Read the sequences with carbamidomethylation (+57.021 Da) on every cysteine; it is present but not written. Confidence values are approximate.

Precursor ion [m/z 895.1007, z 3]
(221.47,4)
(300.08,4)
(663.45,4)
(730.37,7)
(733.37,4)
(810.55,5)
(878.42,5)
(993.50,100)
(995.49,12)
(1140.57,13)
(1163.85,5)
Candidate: ASPFLDVN(+0.98)GVEGDQLFPYTEGVATR, probability 55%
Neutral mass: 2682.280 Da
Peak labels: 733.37 [y7+], 993.50 [y9+], 1140.57 [y10+], 730.37 [b7+]

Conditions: Sample origin: Flavobacterium johnsoniae. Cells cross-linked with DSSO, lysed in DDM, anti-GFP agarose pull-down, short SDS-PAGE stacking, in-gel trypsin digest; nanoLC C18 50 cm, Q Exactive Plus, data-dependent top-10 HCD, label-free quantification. The sample: strain: CJ1827 (streptomycin-resistant derivative of ATCC 17061); material: cell lysate; medium: Casitone Yeast Extract (CYE); extract: anti-GFP co-immunoprecipitation after DSSO cross-linking. The sample was digested using trypsin. Instrument for these spectra: Q Exactive Plus. The software merged each recognised isotope cluster into one peak at charge 1.